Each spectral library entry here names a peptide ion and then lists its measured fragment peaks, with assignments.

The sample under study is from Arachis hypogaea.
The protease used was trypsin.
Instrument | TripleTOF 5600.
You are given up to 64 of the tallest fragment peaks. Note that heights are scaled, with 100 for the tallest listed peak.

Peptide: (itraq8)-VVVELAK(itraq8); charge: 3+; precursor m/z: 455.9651
102.054 5 immonium E
110.071 19
136.074 12
136.081 4
138.037 3
141.096 10
143.099 9
145.103 12
147.108 9
149.116 4
159.092 6
161.109 3
163.110 4
171.150 3
175.118 9
195.086 3
197.129 3
199.142 3 internal-VV
201.124 5
201.182 28
203.181 7
205.189 6
215.137 8
219.191 18
221.192 6
229.115 5 internal-VE
233.134 3
275.137 3
288.202 6
304.169 3
304.226 7
305.198 9
305.208 15 cleaved tag
305.215 16
315.179 3
324.147 5
376.281 15 a1
403.271 4
403.288 3
404.280 100 b1
417.241 3
418.285 8
418.312 3
451.312 36 y1
451.333 12
475.334 4
475.356 7 a2
503.345 79 b2
504.361 6
522.354 39 y2
523.366 4
531.296 4
574.422 4 a3
602.412 25 b3
602.440 7
604.367 3
604.408 3
635.432 6 y3
635.458 5
731.431 8
731.449 29 b4
731.480 13
741.431 4
764.464 3 y4
ID confidence: almost certain